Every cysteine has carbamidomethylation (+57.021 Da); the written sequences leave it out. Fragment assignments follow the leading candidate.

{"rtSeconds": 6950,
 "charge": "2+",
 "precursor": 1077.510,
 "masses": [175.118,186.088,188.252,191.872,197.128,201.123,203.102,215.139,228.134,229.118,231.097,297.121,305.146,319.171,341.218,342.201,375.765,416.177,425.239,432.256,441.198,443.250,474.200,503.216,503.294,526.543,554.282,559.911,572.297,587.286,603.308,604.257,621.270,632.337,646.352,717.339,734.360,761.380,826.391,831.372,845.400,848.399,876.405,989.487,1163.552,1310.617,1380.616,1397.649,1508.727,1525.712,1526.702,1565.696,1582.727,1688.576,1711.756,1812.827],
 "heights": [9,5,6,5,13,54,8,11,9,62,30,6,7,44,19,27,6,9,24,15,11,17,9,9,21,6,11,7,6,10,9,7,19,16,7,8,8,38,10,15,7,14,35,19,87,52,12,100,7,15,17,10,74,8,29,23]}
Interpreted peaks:
175.12,y1+ +R
319.17,y3+ +GS
432.26,y4+ +L
503.29,y5+ +A
632.34,y6+ +E
761.38,y7+ +E
876.41,y8+ +D
989.49,y9+ +L
1163.55,y11+ +SS
1310.62,y12+ +F
1397.65,y13+ +S
1525.71,y14+ +Q
1582.73,y15+ +G
1711.76,y16+ +E
1812.83,y17+ +T
229.12,b2+ +DL
342.20,b3+ +L
443.25,b4+ +T
572.30,b5+ +E
1380.62,y13-NH3+
1565.70,y15-NH3+
425.24,b4-H2O+
554.28,b5-H2O+
826.39,b8-H2O+
201.12,a2+
186.09,int. GQ
197.13,int. LT-H2O
203.10,int. TE-CO
215.14,int. LT
231.10,int. TE
416.18,int. TEGQ
1526.70,y14+ isotope
Best hit: DLLTEGQSFSSLDEEALGSR - 0.99
Calculated mass: 2153.0124 Da
Share of listed intensity explained: 80%
Bonds covered: 16 of 19
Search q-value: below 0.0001
Residues whose order the peaks leave open: D1-L2, G18-S19

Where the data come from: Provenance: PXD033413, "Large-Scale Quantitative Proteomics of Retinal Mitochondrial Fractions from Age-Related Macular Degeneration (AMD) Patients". Species: Homo sapiens. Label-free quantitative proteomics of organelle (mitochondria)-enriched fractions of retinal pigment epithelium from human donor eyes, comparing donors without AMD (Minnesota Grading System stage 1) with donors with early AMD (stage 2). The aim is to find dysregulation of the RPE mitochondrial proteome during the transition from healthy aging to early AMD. Protease for the digest: trypsin. Instrument of acquisition: Orbitrap Fusion Lumos.